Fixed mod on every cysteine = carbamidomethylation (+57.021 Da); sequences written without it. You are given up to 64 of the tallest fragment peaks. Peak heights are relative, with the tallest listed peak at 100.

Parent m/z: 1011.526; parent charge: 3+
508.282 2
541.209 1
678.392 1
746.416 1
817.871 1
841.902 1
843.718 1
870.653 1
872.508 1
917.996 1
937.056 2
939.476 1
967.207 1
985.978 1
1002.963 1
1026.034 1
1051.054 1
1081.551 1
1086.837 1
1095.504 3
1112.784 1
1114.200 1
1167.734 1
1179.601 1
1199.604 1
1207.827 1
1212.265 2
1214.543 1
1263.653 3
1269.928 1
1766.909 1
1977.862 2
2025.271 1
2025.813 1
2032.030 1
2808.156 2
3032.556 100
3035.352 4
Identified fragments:
- 872.508: y8
- 508.282: b5
- 678.392: b7 +AV
- 1766.909: b16
- 2032.030: b18 +QH
- 939.476: b17-17^2
- 3032.556: p
Proposed peptides:
1) GIHSLAVVLMHSYTWAQHEQQVGTLAR (0.60)
Observed mass: 3031.556 Da

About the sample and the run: The sample was obtained from Mus musculus. The sample was digested using trypsin. Instrument used: timsTOF Pro. Fragment peaks have been charge-reduced to 1+ wherever their charge could be determined.